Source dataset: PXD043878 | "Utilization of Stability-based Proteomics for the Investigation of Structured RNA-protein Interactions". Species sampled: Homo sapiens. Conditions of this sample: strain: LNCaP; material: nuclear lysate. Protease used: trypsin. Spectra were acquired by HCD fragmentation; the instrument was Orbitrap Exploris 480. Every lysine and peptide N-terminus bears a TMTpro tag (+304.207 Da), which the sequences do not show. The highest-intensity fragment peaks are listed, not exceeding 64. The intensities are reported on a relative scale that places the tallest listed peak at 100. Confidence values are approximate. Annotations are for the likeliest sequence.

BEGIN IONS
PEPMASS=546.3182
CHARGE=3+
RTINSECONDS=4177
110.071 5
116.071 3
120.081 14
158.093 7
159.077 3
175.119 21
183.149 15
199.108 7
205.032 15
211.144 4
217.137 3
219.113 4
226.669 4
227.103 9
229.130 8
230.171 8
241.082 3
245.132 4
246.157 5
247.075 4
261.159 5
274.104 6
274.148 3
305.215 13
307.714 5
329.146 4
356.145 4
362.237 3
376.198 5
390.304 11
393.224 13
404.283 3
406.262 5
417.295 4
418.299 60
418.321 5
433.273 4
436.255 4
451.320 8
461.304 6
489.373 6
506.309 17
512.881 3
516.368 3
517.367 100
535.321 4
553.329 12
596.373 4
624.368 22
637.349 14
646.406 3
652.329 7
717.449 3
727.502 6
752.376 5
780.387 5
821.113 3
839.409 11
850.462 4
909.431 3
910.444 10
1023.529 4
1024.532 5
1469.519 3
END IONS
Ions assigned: 120.081 is imm. F; 158.093 is y1-NH3; 159.077 is internal AS; 175.119 is y1; 183.149 is internal PL-CO; 211.144 is internal PL; 217.137 is internal MI-CO; 219.113 is internal FA; 229.130 is y2-NH3; 245.132 is internal MI; 246.157 is y2; 247.075 is internal DM; 261.159 is internal IF; 274.104 is internal ASD; 305.215 is whole tag; 376.198 is y3-NH3; 390.304 is a1; 393.224 is y3; 418.299 is b1; 489.373 is a2; 506.309 is y4; 517.367 is b2; 637.349 is y5; 727.502 is b4; 752.376 is y6; 839.409 is y7; 910.444 is y8; 1023.529 is y9; 1024.532 is y9 isotope
Match: LVPLASDMIFAR
How sure: confident, 99%
Mods: only the fixed ones; Explained intensity: 67%; Precursor neutral mass: 1635.933 Da